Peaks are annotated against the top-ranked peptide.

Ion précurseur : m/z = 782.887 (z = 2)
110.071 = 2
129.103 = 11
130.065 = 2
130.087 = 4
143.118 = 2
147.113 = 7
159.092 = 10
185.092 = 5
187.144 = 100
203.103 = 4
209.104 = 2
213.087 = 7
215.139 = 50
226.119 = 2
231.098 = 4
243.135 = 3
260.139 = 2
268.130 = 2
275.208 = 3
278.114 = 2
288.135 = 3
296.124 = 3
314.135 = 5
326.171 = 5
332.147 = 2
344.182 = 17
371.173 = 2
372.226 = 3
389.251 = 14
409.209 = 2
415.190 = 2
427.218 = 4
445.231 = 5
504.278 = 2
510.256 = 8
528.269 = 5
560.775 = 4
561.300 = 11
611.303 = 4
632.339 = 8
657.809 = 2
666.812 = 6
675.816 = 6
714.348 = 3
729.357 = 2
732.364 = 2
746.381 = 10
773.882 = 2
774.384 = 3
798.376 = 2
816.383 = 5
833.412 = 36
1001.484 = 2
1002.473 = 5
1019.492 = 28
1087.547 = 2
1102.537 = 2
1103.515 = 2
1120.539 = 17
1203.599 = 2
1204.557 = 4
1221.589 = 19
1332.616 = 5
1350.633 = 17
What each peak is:
147.113  y1
275.208  y2
389.251  y3
504.278  y4
561.300  y5
632.339  y6
746.381  y7
833.412  y8
1019.492  y9
1120.539  y10
560.775  y10²⁺
1221.589  y11
611.303  y11²⁺
1350.633  y12
675.816  y12²⁺
215.139  b2
344.182  b3
445.231  b4
732.364  b6
129.103  y1-H2O
130.087  y1-NH3
372.226  y3-NH3
729.357  y7-NH3
816.383  y8-NH3
1001.484  y9-H2O
1002.473  y9-NH3
1102.537  y10-H2O
1103.515  y10-NH3
1204.557  y11-NH3
1332.616  y12-H2O
666.812  y12-H2O²⁺
326.171  b3-H2O
427.218  b4-H2O
528.269  b5-H2O
714.348  b6-H2O
187.144  a2
773.882  precursor-H2O²⁺
185.092  internal TT-H2O
203.103  internal TT
213.087  internal ET-H2O
231.098  internal ET
243.135  internal LE
260.139  internal TW-CO
288.135  internal TW
314.135  internal ETT-H2O
332.147  internal ETT
159.092  immonium W
774.384  precursor-H2O²⁺ 13C
Plausible peptides:
* TLETTWSNAGDNKK 0.99
Chemical formula: C66H105N19O25
Monoisotopic mass: 1563.7529 Da
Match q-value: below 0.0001
Precursor neutral mass: 1563.759 Da

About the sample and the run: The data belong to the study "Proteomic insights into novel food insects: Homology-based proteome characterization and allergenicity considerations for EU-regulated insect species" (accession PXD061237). Dried whole insects milled to powder; heterogeneous phase digestion with trypsin after TCEP reduction and IAA alkylation; nano-HPLC C18 (short 12 min or long 92 min gradient), Q Exactive DDA top 10. Experimental condition: material: dried whole insect powder. Digestion: trypsin. The instrument was Q Exactive HF.